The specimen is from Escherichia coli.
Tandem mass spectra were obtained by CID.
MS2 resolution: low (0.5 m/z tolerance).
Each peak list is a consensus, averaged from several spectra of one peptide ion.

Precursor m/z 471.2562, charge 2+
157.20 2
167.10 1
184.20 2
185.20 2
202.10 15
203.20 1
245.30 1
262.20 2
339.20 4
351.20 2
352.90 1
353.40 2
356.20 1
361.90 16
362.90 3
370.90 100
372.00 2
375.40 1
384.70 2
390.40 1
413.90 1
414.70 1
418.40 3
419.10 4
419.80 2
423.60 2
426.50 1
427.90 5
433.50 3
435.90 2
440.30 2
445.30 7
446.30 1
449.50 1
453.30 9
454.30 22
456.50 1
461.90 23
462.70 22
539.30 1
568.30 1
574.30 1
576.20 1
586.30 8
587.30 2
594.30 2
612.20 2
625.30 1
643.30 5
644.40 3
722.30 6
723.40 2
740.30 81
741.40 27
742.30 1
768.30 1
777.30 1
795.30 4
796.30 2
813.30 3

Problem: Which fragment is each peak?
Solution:
586.30	y5
643.30	y6
740.30	y7
370.90	y7++
427.90	y8++
202.10	b2
453.30	b5
795.30	b8
722.30	y7-H2O
361.90	y7-H2O++
339.20	b4-NH3
461.90	precursor-H2O++
587.30	y5 isotope
644.40	y6 isotope
723.40	y7-H2O isotope
741.40	y7 isotope
796.30	b8 isotope

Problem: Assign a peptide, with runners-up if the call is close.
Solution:
  SNPGPVKDK	99%

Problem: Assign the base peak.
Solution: The signal at m/z 370.90 is annotated y7++: the last 7 residues (PGPVKDK), charge 2+.

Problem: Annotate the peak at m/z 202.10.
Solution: m/z 202.10 is b2: the first 2 residues (SN), charge 1+.